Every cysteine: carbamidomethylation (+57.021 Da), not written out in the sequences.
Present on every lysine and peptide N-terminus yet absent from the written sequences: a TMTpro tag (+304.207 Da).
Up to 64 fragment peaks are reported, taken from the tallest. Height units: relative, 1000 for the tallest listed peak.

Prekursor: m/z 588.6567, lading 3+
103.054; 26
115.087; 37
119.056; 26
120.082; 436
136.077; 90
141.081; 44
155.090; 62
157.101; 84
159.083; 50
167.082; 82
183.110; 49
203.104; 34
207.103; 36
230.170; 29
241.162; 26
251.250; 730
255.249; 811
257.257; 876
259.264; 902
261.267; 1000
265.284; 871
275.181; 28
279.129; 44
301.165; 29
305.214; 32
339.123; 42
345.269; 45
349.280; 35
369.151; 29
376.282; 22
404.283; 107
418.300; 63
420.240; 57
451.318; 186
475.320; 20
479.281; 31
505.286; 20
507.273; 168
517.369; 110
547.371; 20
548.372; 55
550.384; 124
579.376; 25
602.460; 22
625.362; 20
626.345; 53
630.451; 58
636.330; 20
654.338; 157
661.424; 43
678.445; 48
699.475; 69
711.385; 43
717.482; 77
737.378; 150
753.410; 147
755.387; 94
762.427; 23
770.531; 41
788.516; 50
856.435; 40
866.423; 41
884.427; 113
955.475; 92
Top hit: DSFTEAMQVK, probability 99%
Molecular formula: C65[13C]14H128N14[15N]4O24S; Precursor mass error: +3.5 ppm; Intensity explained: 21%; Bonds covered: 9 of 9; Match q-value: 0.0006; Source protein: Leucine-rich PPR motif-containing protein, mitochondrial (Lrpprc, G3GV47); Taxon: Cricetulus griseus; Measured neutral mass: 1762.948 Da
Matched peaks: 120.082 -> Imm-F | 305.214 -> tag ion | 420.240 -> b1 | 451.318 -> y1 | 479.281 -> a2 | 505.286 -> y6^2+ | 507.273 -> b2 | 550.384 -> y2 | 626.345 -> a3 | 636.330 -> b3-H2O | 654.338 -> b3 | 661.424 -> y3-NH3 | 678.445 -> y3 | 737.378 -> b4-H2O | 755.387 -> b4 | 856.435 -> a5 | 866.423 -> b5-H2O | 884.427 -> b5 | 955.475 -> b6

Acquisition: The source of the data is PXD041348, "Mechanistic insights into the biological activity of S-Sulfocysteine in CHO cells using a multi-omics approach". The origin of the sample is Cricetulus griseus. Sample details: run type: fraction series; strain: CHO-K1 GS; material: cells; extract: tryptic peptides, high pH reversed-phase fraction; fraction: fraction 2. Protein cleavage by trypsin. Measurements were performed with timsTOF Pro as the instrument.